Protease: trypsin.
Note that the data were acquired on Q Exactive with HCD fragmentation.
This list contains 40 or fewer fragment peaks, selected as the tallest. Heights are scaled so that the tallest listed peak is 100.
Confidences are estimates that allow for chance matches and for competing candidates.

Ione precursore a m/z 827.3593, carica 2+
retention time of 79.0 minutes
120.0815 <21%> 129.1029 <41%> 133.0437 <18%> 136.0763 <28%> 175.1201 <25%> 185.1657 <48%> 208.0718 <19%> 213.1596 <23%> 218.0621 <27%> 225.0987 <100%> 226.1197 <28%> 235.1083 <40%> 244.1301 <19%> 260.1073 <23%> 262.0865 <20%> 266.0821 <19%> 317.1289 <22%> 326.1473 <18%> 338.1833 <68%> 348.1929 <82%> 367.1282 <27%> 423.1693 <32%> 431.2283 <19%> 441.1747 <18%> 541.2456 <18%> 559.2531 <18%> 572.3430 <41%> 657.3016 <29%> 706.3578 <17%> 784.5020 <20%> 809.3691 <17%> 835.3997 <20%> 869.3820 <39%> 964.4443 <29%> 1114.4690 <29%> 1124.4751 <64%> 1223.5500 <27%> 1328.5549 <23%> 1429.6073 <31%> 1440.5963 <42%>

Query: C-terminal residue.
It is arginine (R).

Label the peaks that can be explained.
175.1201 y(1) +R | 338.1833 y(2) +Y | 657.3016 y(5) +FGD | 869.3820 y(7) +PD | 1114.4690 y(9) +NM | 1328.5549 y(11) +DV | 1429.6073 y(12) +T | 225.0987 b(2) +SH | 326.1473 b(3) +T | 441.1747 b(4) +D | 120.0815 immonium F | 136.0763 immonium Y

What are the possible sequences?
SHTDVNMPDFGDYR - very strong

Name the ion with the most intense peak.
m/z 225.0987 is b(2): the first 2 residues (SH), charge 1+.

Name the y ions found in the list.
y1, y2, y5, y7, y9, y11 and y12.